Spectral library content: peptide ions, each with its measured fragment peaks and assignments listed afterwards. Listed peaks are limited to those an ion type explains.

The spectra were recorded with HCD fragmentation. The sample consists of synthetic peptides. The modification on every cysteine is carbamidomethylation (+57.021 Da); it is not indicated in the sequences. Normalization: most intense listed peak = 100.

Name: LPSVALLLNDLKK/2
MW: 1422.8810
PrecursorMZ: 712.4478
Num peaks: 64
129.102 75 y1-H2O
130.087 11 y1-NH3
143.118 12 int. VA-CO
147.113 22 y1
157.097 20 int. PS-CO
157.134 4 int. AL-CO
159.113 17 int. SV-CO
167.082 34 int. PS-H2O
171.113 9 int. VA
183.149 57 a2
185.092 66 int. PS
185.129 10 int. AL
187.108 12 int. SV
199.181 5 int. LL-CO
211.144 50 b2
227.175 14 int. LL
228.135 5 int. LN
229.120 7 int. DL
230.077 11 int. ND
240.133 6 int. SVA-H2O
242.186 18 int. LK
257.196 8 y2-H2O
258.145 24 int. SVA
266.150 59 int. PSV-H2O
275.207 39 y2
280.166 42 b3-H2O
284.161 63 int. PSV
284.197 9 int. VAL
298.176 51 b3
298.213 21 int. ALL
341.221 6 int. LLN
343.161 55 int. LND
355.198 82 int. PSVA
371.230 15 int. SVAL
379.234 18 b4-H2O
388.293 36 y3
411.297 11 int. ALLL
440.287 28 a5
450.271 22 b5-H2O
456.245 46 int. LLND
468.282 50 b5
503.319 21 y4
553.374 18 a6
563.355 16 b6-H2O
581.366 31 b6
599.350 4 y5-H2O
600.336 9 y5-NH3
607.383 5 y11++
617.361 46 y5
655.906 24 y12++
676.438 5 b7-H2O
694.447 14 b7
730.446 71 y6
825.513 4 y7-H2O
843.530 80 y7
956.614 67 y8
1010.627 6 y9-NH3
1027.652 100 y9
1036.599 4 b10
1126.720 28 y10
1195.743 4 y11-H2O
1196.743 5 y11-H2O iso1
1213.751 57 y11
1310.809 9 y12
ID confidence: high, 99%